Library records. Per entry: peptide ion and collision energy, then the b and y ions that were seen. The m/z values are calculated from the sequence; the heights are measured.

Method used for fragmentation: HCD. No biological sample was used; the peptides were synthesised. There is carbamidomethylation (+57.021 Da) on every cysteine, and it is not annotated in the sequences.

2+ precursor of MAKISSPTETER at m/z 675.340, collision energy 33
    mz=906.416 int=100 = y_8
    mz=1019.500 int=50 = y_9
    mz=732.352 int=27 = y_6
    mz=819.384 int=23 = y_7
    mz=175.119 int=8 = y_1
    mz=405.209 int=5 = y_3
    mz=635.299 int=2 = y_5
    mz=304.162 int=1 = y_2
    mz=534.252 int=1 = y_4
    mz=366.680 int=1 = y_6^2+
    mz=410.196 int=1 = y_7^2+

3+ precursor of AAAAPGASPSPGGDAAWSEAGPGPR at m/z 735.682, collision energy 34
    mz=770.379 int=100 = y_8
    mz=956.458 int=75 = y_9
    mz=214.119 int=58 = b_3
    mz=483.267 int=42 = y_5
    mz=554.305 int=42 = y_6
    mz=683.347 int=35 = y_7
    mz=1027.496 int=27 = y_10
    mz=285.156 int=25 = b_4
    mz=426.246 int=22 = y_4
    mz=143.081 int=18 = b_2
    mz=175.119 int=17 = y_1
    mz=712.831 int=16 = y_15^2+
    mz=1249.581 int=15 = b_16
    mz=510.267 int=12 = b_7
    mz=1424.655 int=11 = y_15
    mz=960.945 int=9 = y_21^2+
    mz=781.384 int=9 = b_10
    mz=1098.533 int=9 = y_11
    mz=597.299 int=9 = b_8
    mz=1107.506 int=8 = b_14
    mz=439.230 int=8 = b_6
    mz=1327.603 int=6 = y_14
    mz=1270.581 int=5 = y_13
    mz=1178.544 int=5 = b_15
    mz=1213.560 int=4 = y_12
    mz=1608.740 int=4 = y_17
    mz=272.172 int=4 = y_2
    mz=804.874 int=3 = y_17^2+
    mz=329.193 int=3 = y_3
    mz=756.347 int=3 = y_16^2+
    mz=382.208 int=2 = b_5
    mz=1511.687 int=2 = y_16
    mz=478.733 int=2 = y_9^2+
    mz=848.390 int=2 = y_18^2+
    mz=213.627 int=1 = y_4^2+

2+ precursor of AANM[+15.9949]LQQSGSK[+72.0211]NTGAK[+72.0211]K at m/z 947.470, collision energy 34
    mz=1121.580 int=100 = y_10
    mz=257.124 int=59 = b_3
    mz=1034.548 int=57 = y_9
    mz=347.229 int=54 = y_2
    mz=404.160 int=49 = b_4
    mz=1377.697 int=43 = y_12
    mz=1249.638 int=42 = y_11
    mz=475.287 int=36 = y_4
    mz=576.335 int=36 = y_5
    mz=690.378 int=31 = y_6
    mz=1490.781 int=28 = y_13
    mz=517.244 int=24 = b_5
    mz=418.266 int=17 = y_3
    mz=645.302 int=14 = b_6
    mz=890.494 int=13 = y_7
    mz=977.526 int=11 = y_8
    mz=147.113 int=10 = y_1
    mz=143.081 int=7 = b_2

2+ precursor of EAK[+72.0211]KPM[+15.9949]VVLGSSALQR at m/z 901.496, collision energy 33
    mz=1273.693 int=100 = y_12
    mz=401.203 int=63 = b_3
    mz=930.537 int=25 = y_9
    mz=718.384 int=24 = y_7
    mz=831.468 int=23 = y_8
    mz=701.398 int=21 = y_13^2+
    mz=175.119 int=16 = y_1
    mz=1029.605 int=12 = y_10
    mz=637.350 int=11 = y_12^2+
    mz=574.331 int=6 = y_5
    mz=1401.788 int=5 = y_13
    mz=661.363 int=4 = y_6
    mz=487.299 int=4 = y_4
    mz=1176.641 int=4 = y_11
    mz=801.456 int=4 = y_14^2+